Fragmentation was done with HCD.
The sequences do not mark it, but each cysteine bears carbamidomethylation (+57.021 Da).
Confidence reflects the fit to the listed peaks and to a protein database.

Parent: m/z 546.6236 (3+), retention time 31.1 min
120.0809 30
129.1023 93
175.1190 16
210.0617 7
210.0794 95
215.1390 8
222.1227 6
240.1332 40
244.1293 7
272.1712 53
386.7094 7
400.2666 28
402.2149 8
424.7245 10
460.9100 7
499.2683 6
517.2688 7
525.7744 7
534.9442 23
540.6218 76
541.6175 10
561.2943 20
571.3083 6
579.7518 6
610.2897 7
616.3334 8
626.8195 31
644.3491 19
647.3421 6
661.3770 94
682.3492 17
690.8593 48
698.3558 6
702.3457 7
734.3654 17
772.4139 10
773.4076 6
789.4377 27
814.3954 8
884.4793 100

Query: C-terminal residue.
R (arginine).

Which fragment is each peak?
immonium F at 120.0809; y1 at 175.1190; b2-H2O at 240.1332; y2 at 272.1712; y6-NH3++ at 386.7094; y3 at 400.2666; y11+++ at 460.9100; b4-H2O at 499.2683; y8-NH3++ at 517.2688; y8++ at 525.7744; parent-H2O+++ at 540.6218; y9++ at 561.2943; y10++ at 626.8195; y5-NH3 at 644.3491; y5 at 661.3770; y11-NH3++ at 682.3492; y11++ at 690.8593; y6-NH3 at 772.4139; y6 at 789.4377

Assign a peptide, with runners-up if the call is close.
  EKKMANFQNFKPR | almost certain, 99%